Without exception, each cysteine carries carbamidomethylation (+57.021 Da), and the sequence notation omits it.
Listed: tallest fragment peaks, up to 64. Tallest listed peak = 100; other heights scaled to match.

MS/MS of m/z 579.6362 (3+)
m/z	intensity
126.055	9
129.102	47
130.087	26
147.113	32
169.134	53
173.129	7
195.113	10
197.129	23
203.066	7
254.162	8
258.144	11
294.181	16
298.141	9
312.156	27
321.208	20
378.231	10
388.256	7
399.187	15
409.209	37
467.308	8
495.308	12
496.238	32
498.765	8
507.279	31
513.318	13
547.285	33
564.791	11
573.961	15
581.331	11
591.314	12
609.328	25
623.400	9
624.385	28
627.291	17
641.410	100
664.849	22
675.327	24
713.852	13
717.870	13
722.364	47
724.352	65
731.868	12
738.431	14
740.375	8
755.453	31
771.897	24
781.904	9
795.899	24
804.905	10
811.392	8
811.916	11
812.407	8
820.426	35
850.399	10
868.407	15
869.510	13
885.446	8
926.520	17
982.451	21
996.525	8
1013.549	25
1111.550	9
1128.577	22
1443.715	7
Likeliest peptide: PPVDSLDSGNNPRLQK (99%)
Formula: C73H121N23O26 | Calculated mass: 1735.8853 Da | Precursor error: +0.8 ppm | Explained intensity: 89% | Backbone bonds with an ion: 14 of 15 | Observed mass: 1735.887 Da
Peaks accounted for:
126.055	9	n/a
129.102	47	y1-H2O
130.087	26	y1-NH3
147.113	32	y1
169.134	53	int. PV-CO
173.129	7	n/a
195.113	10	b2
197.129	23	int. PV
203.066	7	int. DS
254.162	8	int. PR
258.144	11	y2-NH3
294.181	16	b3
298.141	9	n/a
312.156	27	int. PVD
321.208	20	y5++
378.231	10	y6++
388.256	7	y3
399.187	15	int. PVDS
409.209	37	b4
467.308	8	n/a
495.308	12	int. PRLQ
496.238	32	b5
498.765	8	y9-NH3++
507.279	31	y9++
513.318	13	n/a
547.285	33	y15+++
564.791	11	y10++
573.961	15	precursor-NH3+++
581.331	11	a6
591.314	12	b6-H2O
609.328	25	b6
623.400	9	n/a
624.385	28	y5-NH3
627.291	17	n/a
641.410	100	y5
664.849	22	y12++
675.327	24	b13++
713.852	13	y13-NH3++
717.870	13	n/a
722.364	47	y13++
724.352	65	b7
731.868	12	b14++
738.431	14	y6-NH3
740.375	8	n/a
755.453	31	y6
771.897	24	y14++
781.904	9	n/a
795.899	24	b15++
804.905	10	n/a
811.392	8	b8
811.916	11	y15-NH3++
812.407	8	n/a
820.426	35	y15++
850.399	10	b9-H2O
868.407	15	b9
869.510	13	n/a
885.446	8	n/a
926.520	17	y8
982.451	21	b10
996.525	8	y9-NH3
1013.549	25	y9
1111.550	9	y10-NH3
1128.577	22	y10
1443.715	7	y13

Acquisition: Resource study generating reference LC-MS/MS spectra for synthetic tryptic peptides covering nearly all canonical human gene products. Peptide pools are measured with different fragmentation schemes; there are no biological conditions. The sample: run type: standard. Fragmented using HCD. These are synthetic peptides, not a digest.